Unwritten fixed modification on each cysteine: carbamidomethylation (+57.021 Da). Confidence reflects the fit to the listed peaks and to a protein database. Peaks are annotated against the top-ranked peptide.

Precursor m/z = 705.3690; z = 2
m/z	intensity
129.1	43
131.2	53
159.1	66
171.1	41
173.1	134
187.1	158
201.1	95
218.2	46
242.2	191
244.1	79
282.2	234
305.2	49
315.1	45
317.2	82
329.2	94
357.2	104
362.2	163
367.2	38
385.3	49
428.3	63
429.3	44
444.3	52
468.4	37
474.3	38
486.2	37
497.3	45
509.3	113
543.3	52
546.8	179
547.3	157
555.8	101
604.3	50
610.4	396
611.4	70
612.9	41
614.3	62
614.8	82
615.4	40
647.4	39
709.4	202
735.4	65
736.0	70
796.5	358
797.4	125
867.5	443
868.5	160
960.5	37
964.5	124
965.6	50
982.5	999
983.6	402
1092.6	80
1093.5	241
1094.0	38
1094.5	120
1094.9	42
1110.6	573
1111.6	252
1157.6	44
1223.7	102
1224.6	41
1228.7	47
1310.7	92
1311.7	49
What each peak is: 218.2 is y(2) +AK | 305.2 is y(3) +S | 362.2 is y(4) +G | 509.3 is y(5) +F | 610.4 is y(6) +T | 709.4 is y(7) +V | 796.5 is y(8) +S | 867.5 is y(9) +A | 982.5 is y(10) +D | 1110.6 is y(11) +Q | 555.8 is y(11)^2+ | 1223.7 is y(12) +I | 1310.7 is y(13) +S | 187.1 is b(2) +VS | 428.3 is b(4) +IQ | 543.3 is b(5) +D | 614.3 is b(6) +A | 129.1 is y(1)-H2O | 201.1 is y(2)-NH3 | 964.5 is y(10)-H2O | 1092.6 is y(11)-H2O | 1093.5 is y(11)-NH3 | 546.8 is y(11)-H2O^2+ | 282.2 is b(3)-H2O | 159.1 is a(2) | 611.4 is y(6) isotope | 797.4 is y(8) isotope | 868.5 is y(9) isotope | 983.6 is y(10) isotope | 1111.6 is y(11) isotope | 1224.6 is y(12) isotope | 1311.7 is y(13) isotope
Likeliest peptide: VSIQDASVTFGSAK
How sure: 99%
Could also be: none
Mods: none
Chemical formula: C61H100N16O22
Calculated mass: 1408.7198 Da
Precursor mass error: +2.6 ppm
Explained intensity: 75%
Cleavages seen: 12 of 13
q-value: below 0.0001
Protein: Elongation factor 2 (fusA, A9A4F5)
Measured neutral mass: 1408.723 Da

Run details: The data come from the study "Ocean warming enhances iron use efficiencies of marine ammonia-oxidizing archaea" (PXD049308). This one is from Nitrosopumilus maritimus SCM1. Sample conditions: strain: SCM1; material: whole cells; medium: trace metal clean medium with 1 mM ammonia. The digestion used trypsin. Run on Orbitrap Fusion. Fragments were measured at unit resolution, so match them within 0.5 m/z.